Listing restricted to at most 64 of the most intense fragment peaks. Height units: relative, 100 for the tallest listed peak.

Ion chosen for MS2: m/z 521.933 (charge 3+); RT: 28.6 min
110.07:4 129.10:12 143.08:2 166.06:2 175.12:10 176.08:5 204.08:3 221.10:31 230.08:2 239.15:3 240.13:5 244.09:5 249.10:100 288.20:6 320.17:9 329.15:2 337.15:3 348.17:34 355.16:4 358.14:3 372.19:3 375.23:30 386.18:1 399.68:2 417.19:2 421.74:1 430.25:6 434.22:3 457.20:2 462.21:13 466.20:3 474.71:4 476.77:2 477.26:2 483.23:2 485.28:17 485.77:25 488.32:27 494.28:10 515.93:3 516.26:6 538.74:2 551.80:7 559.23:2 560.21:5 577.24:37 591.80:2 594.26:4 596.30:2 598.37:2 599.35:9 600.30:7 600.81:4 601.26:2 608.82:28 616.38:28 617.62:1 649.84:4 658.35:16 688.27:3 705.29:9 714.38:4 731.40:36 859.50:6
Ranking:
1) (-17.03)-QHVNDQKDQLSLR: 99%
PTMs: cyclisation to pyroglutamate on the N-terminus | Formula: C65H106N22O23 | Matched intensity: 89% | Protein: Cingulin (CGN, Q9P2M7) | Taxon: Homo sapiens | Stretches of unproven order: Q1-H2
Fragment matches:
110.07,immonium H
175.12,y1
221.10,a2
230.08,ND internal
244.09,DQ internal
249.10,b2
288.20,y2
320.17,a3
329.15,VND internal
348.17,b3
358.14,NDQ internal
372.19,DQK internal
375.23,y3
421.74,y7-NH3(2+)
430.25,y7(2+)
434.22,a4
457.20,VNDQ internal
462.21,b4
466.20,b8-NH3(2+)
474.71,b8(2+)
485.28,y8-H2O(2+)
485.77,y8-NH3(2+)
488.32,y4
494.28,y8(2+)
515.93,p-H2O(3+)
516.26,p-NH3(3+)
538.74,b9(2+)
551.80,y9(2+)
559.23,b5-H2O
560.21,b5-NH3
577.24,b5
598.37,y5-H2O
599.35,y5-NH3
608.82,y10(2+)
616.38,y5
649.84,y11-NH3(2+)
658.35,y11(2+)
688.27,b6-NH3
705.29,b6
714.38,y6-NH3
731.40,y6
859.50,y7

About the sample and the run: The biological material was derived from Homo sapiens. Peptides were generated by digestion with trypsin. Fragmentation: HCD.